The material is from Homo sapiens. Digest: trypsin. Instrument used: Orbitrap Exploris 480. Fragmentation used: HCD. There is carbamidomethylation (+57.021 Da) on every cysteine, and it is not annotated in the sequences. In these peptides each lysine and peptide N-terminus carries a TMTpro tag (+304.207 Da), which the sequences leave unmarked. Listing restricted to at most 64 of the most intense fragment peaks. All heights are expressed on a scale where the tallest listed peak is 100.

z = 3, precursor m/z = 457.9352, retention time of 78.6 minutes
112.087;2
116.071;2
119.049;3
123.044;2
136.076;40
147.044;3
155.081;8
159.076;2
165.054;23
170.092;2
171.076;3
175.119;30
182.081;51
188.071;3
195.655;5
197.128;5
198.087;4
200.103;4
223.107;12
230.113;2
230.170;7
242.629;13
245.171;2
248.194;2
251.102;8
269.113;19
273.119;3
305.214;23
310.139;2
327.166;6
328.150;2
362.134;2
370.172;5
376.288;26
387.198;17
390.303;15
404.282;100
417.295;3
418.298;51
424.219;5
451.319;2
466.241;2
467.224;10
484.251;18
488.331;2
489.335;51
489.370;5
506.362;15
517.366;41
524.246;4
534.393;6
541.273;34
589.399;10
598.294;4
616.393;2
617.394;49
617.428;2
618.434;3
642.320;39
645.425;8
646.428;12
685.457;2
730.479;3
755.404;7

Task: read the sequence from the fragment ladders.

Given a precursor m/z of 457.9352 and a charge of 3+, the neutral mass equals 1370.784 Da.

The y ions, taken from the C-terminus, build up from water plus a proton (19.018):
y1 175.119: +156.101 = R
y3 387.198: +212.079 = a mass that would fit D + P
y4 484.251: +97.053 = P
y5 541.273: +57.022 = G
y6 642.320: +101.047 = T
y7 755.404: +113.084 = L/I
Last y ion to MH+: 616.39 = residues left unassigned

b series, read from the N-terminus, beginning at a proton (1.007):
b1 418.298: +417.291 = L/I with the terminal +304.21
b2 489.335: +71.037 = A
b3 617.394: +128.059 = Q
b4 730.479: +113.085 = L/I

Reading, N- to C-terminus: LAQLTGP[gap 212.079]R (unresolved stretches are given as masses). L is written for L/I.

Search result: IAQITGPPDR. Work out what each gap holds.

The gap of 212.079 is PD, calculated 212.080.
Calculated mass 1370.784 Da; observed 1370.784 Da.

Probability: 99%
Annotated peaks: 489.335 b2, 418.298 b1, 617.394 b3, 642.320 y6, 541.273 y5, 175.119 y1, 305.214 cleaved tag, 484.251 y4, 387.198 y3, 390.303 a1, 242.629 y4(2+), 467.224 y4-NH3, 589.399 a3, 155.081 int(GP), 755.404 y7, 370.172 y3-NH3, 524.246 y5-NH3, 200.103 int(AQ), 273.119 y2-NH3, 730.479 b4, 310.139 int(PPD), 466.241 y4-H2O, 159.076 int(TG), 112.087 Imm-R-NH3